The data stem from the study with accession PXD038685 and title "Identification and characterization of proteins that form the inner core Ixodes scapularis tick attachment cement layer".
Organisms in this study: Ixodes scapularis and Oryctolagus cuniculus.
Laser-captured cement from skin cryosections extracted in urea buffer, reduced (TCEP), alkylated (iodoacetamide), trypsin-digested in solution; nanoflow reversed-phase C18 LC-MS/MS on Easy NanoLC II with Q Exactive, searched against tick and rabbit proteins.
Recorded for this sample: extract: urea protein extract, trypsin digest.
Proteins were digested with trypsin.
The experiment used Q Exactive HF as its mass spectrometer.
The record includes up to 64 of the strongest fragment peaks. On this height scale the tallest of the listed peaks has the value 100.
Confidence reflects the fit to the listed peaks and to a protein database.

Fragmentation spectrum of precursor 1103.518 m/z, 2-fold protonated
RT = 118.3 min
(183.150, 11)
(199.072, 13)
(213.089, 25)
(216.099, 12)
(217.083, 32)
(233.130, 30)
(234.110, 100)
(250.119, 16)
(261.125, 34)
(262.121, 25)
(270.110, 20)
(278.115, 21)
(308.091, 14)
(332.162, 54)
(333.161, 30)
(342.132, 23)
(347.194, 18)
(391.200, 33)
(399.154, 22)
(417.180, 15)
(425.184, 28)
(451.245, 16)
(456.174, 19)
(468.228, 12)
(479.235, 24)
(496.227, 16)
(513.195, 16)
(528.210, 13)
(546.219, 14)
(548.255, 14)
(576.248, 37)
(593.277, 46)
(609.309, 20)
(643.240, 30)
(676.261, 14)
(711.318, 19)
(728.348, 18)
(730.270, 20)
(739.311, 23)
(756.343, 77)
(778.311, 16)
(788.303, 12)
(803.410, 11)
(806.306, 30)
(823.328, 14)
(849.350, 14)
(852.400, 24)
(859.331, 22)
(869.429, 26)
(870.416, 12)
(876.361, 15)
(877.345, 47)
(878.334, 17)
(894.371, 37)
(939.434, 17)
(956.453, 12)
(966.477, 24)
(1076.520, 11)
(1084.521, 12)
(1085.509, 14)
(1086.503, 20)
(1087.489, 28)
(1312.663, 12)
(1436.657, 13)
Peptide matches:
1. FGPDENYAPIPYAFNYLSQ (highly likely)
Modified residues: none
Share of listed intensity explained: 53%
Bonds covered: 6 of 18
From protein: Cuticular protein, putative (IscW_ISCW024407, B7PPI1)
Position in protein: 5-23
Cleavage: one end was not made by the enzyme
Marked peaks:
(183.150, 11) none
(199.072, 13) none
(213.089, 25) none
(216.099, 12) y2-H2O
(217.083, 32) y2-NH3
(233.130, 30) none
(234.110, 100) y2
(250.119, 16) none
(261.125, 34) none
(262.121, 25) none
(270.110, 20) internal GPD
(278.115, 21) none
(308.091, 14) none
(332.162, 54) internal YAP
(333.161, 30) none
(342.132, 23) internal PDE
(347.194, 18) y3
(391.200, 33) internal NYL
(399.154, 22) internal GPDE
(417.180, 15) b4
(425.184, 28) internal FNY
(451.245, 16) none
(456.174, 19) internal PDEN
(468.228, 12) none
(479.235, 24) none
(496.227, 16) none
(513.195, 16) none
(528.210, 13) b5-H2O
(546.219, 14) b5
(548.255, 14) none
(576.248, 37) none
(593.277, 46) internal PYAFN
(609.309, 20) none
(643.240, 30) b6-NH3
(676.261, 14) none
(711.318, 19) none
(728.348, 18) none
(730.270, 20) none
(739.311, 23) none
(756.343, 77) internal PYAFNY
(778.311, 16) none
(788.303, 12) none
(803.410, 11) none
(806.306, 30) b7-NH3
(823.328, 14) b7
(849.350, 14) none
(852.400, 24) none
(859.331, 22) none
(869.429, 26) none
(870.416, 12) none
(876.361, 15) b8-H2O
(877.345, 47) b8-NH3
(878.334, 17) none
(894.371, 37) b8
(939.434, 17) none
(956.453, 12) none
(966.477, 24) none
(1076.520, 11) none
(1084.521, 12) y9-H2O
(1085.509, 14) y9-NH3
(1086.503, 20) b10-H2O
(1087.489, 28) b10-NH3
(1312.663, 12) y11
(1436.657, 13) none